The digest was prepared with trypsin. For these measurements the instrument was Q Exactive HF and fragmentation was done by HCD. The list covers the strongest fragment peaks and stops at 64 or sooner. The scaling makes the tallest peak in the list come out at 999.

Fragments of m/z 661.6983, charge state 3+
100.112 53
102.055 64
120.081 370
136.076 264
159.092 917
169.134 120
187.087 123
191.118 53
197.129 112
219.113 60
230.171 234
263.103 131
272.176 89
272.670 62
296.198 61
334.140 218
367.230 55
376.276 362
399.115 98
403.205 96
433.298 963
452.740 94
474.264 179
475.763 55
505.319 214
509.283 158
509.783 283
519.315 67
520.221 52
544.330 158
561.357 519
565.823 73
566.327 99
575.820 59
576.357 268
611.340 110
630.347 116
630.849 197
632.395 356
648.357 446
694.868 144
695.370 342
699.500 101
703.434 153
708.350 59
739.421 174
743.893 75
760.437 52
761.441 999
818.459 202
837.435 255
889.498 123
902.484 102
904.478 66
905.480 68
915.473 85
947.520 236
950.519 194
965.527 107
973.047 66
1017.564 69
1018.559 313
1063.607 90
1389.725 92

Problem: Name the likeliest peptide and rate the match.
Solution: [+229.1629]-AFAELWAFDAAQGK[+229.1629], probability 0.99

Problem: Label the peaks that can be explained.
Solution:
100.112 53 n/a
102.055 64 immonium E
120.081 370 immonium F
136.076 264 n/a
159.092 917 immonium W
169.134 120 n/a
187.087 123 n/a
191.118 53 int FA-CO
197.129 112 n/a
219.113 60 int FA
230.171 234 intact tag
263.103 131 int FD
272.176 89 n/a
272.670 62 y3-NH3 2+
296.198 61 n/a
334.140 218 int AFD
367.230 55 n/a
376.276 362 y1
399.115 98 n/a
403.205 96 n/a
433.298 963 y2
452.740 94 n/a
474.264 179 y7-H2O 2+
475.763 55 n/a
505.319 214 n/a
509.283 158 n/a
509.783 283 y8-H2O 2+
519.315 67 b3
520.221 52 int WAFD
544.330 158 y3-NH3
561.357 519 y3
565.823 73 n/a
566.327 99 n/a
575.820 59 n/a
576.357 268 n/a
611.340 110 n/a
630.347 116 b4-H2O
630.849 197 n/a
632.395 356 y4
648.357 446 b4
694.868 144 n/a
695.370 342 n/a
699.500 101 n/a
703.434 153 y5
708.350 59 n/a
739.421 174 n/a
743.893 75 n/a
760.437 52 n/a
761.441 999 b5
818.459 202 y6
837.435 255 n/a
889.498 123 n/a
902.484 102 n/a
904.478 66 n/a
905.480 68 n/a
915.473 85 n/a
947.520 236 b6
950.519 194 n/a
965.527 107 y7
973.047 66 n/a
1017.564 69 n/a
1018.559 313 b7
1063.607 90 n/a
1389.725 92 n/a

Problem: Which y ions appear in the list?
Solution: y1, y2, y3, y4, y5, y6 and y7.

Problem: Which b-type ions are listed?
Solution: b3, b4, b5, b6 and b7.